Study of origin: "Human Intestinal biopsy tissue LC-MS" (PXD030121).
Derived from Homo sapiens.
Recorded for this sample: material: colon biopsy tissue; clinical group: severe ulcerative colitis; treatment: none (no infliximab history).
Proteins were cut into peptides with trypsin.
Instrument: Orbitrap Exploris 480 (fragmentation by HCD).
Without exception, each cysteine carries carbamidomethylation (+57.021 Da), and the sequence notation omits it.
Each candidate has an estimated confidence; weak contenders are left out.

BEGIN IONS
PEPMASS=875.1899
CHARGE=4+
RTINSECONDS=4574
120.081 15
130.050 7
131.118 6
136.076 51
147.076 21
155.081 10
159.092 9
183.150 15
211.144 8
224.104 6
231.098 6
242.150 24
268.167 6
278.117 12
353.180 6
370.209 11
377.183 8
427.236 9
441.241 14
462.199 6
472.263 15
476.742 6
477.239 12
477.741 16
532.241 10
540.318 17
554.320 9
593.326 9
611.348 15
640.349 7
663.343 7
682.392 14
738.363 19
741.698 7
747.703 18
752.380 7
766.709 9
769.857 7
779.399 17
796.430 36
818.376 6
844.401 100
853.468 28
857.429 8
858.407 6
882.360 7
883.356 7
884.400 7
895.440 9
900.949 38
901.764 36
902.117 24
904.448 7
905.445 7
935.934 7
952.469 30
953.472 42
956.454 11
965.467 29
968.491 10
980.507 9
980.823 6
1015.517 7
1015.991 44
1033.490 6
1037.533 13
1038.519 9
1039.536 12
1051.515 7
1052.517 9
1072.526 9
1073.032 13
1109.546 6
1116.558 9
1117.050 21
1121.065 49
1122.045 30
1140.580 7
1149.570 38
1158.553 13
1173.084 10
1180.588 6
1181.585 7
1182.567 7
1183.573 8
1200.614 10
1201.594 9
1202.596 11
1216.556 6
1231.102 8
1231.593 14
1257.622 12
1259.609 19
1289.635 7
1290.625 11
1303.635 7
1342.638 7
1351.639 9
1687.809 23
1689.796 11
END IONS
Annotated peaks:
472.263 y4
640.349 y6
853.468 y8
968.491 y9
1039.536 y10
1202.596 y11
1289.635 y12
738.363 y13 2+
1687.809 y15
844.401 y15 2+
900.949 y16 2+
965.467 y17 2+
1015.991 y18 2+
1072.526 y19 2+
1121.065 y20 2+
747.703 y20 3+
1149.570 y21 2+
766.709 y21 3+
1231.102 y22 2+
1259.609 y23 2+
1351.639 y25 2+
242.150 b2
370.209 b3
427.236 b4
540.318 b5
611.348 b6
682.392 b7
796.430 b8
980.507 b10
1037.533 b11
1200.614 b12
1257.622 b13
956.454 y17-H2O 2+
1140.580 y21-H2O 2+
1342.638 y25-H2O 2+
353.180 b3-NH3
779.399 b8-NH3
1182.567 b12-H2O
1183.573 b12-NH3
155.081 int. GP
183.150 int. PL-CO
211.144 int. PL
231.098 int. TE
268.167 int. GPL
462.199 int. PSGYG
554.320 int. PLTEL
136.076 immonium Y
159.092 immonium W
1073.032 y19 2+ M+1
1231.593 y22 2+ M+1
Candidate peptides:
- LQQGLAANPSGYGPLTELPDWSYADGRPAPPMK: 99%
Molecular formula: C157H237N41O48S | Calculated monoisotopic mass: 3496.7085 Da | Precursor mass error: +6.3 ppm | Backbone bonds with an ion: 24 of 32 | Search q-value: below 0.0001 | Protein: Large ribosomal subunit protein mL52 (MRPL52, Q86TS9) | Location: 29-61 | Protein's organism: Homo sapiens